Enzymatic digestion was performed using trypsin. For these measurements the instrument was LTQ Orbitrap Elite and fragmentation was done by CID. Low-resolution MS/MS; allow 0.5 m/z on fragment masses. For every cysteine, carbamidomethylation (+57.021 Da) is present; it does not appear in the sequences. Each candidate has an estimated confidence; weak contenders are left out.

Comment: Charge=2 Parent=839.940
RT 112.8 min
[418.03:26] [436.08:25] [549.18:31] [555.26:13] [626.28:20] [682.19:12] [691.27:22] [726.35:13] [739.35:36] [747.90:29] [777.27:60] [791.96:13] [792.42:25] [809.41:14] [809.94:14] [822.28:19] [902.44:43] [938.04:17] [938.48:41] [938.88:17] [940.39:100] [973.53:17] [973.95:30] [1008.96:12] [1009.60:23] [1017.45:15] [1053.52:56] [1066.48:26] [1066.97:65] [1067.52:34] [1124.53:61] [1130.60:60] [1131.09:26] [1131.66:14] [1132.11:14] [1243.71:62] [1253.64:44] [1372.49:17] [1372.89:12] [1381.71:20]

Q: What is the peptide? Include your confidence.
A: ALLQEALYDLLECK [firm, 99%]

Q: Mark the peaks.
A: 436.08 y3+ | 549.18 y4+ | 555.26 b5+ | 626.28 b6+ | 691.27 y11++ | 739.35 b7+ | 747.90 y12++ | 777.27 y6+ | 902.44 b8+ | 940.39 y7+ | 1017.45 b9+ | 1053.52 y8+ | 1124.53 y9+ | 1130.60 b10+ | 1243.71 b11+ | 1253.64 y10+ | 1381.71 y11+

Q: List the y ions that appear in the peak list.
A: y3, y4, y6, y7, y8, y9, y10, y11 and y12.

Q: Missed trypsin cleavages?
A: None.

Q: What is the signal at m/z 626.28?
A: That peak, m/z 626.28, is b6+: the first 6 residues (ALLQEA), charge 1+.